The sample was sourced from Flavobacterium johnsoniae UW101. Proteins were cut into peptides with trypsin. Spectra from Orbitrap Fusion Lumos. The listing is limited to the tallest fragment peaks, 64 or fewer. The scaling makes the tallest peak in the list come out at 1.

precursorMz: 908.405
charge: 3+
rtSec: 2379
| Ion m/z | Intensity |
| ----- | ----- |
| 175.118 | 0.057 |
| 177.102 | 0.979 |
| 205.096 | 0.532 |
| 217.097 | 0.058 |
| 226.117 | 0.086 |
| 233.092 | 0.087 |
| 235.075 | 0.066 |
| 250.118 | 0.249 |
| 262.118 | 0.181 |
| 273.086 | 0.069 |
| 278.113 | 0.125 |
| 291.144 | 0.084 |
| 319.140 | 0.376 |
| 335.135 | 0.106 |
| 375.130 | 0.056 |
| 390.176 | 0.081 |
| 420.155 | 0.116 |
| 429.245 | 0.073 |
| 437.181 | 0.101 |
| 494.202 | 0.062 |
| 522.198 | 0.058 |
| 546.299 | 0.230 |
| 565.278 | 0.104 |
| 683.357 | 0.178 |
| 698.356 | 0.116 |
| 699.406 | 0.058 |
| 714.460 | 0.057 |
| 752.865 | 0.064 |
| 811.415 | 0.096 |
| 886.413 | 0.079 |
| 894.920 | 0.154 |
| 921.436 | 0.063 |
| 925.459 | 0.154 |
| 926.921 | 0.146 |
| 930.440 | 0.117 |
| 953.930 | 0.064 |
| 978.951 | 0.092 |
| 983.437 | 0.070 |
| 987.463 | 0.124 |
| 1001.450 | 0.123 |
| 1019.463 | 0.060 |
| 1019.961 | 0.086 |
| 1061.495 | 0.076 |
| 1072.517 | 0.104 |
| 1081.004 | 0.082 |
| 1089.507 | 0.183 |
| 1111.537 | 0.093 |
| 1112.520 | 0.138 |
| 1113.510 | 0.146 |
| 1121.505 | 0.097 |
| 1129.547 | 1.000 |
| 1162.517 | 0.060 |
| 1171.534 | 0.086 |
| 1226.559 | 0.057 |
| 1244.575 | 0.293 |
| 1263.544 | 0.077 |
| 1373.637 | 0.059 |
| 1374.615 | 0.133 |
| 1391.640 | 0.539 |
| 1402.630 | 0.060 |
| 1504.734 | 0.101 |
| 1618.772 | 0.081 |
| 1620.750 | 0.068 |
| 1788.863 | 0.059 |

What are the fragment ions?
177.10: a2+, 205.10: b2+, 235.08: internal SM[Oxidation], 250.12: internal NY-CO, 262.12: internal FN, 278.11: internal NY, 291.14: a3+, 319.14: b3+, 335.14: internal NYG, 390.18: internal FNQ, 420.16: internal NASM[Oxidation], 522.20: b5-NH3+, 546.30: y4+, 565.28: y9++, 683.36: y5+, 752.87: y12++, 811.42: y6+, 894.92: y15-CH4SO++, 925.46: y7+, 926.92: y15++, 953.93: y16-NH3++, 987.46: y17-CH4SO++, 1019.46: y17++, 1019.96: y17++ 13C, 1072.52: y8+, 1089.51: y19-CH4SO++, 1111.54: y9-H2O+, 1112.52: y9-NH3+, 1121.51: y19++, 1129.55: y9+, 1226.56: y10-H2O+, 1244.58: y10+, 1373.64: y11-H2O+, 1374.62: y11-NH3+, 1391.64: y11+, 1504.73: y12+, 1618.77: y13+

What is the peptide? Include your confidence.
- GFNYGFNASM[Oxidation]NIFDGFNQHRNEK (confident)

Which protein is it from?
Outer membrane efflux protein (Fjoh_2941, A5FFR0), residues 308 to 330.

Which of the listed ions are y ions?
y4, y5, y6, y7, y8, y9, y10, y11, y12, y13, y15, y17 and y19.

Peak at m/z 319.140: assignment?
The peak at m/z 319.140 is the ion b3+, which here means the first 3 residues (GFN), charge 1+.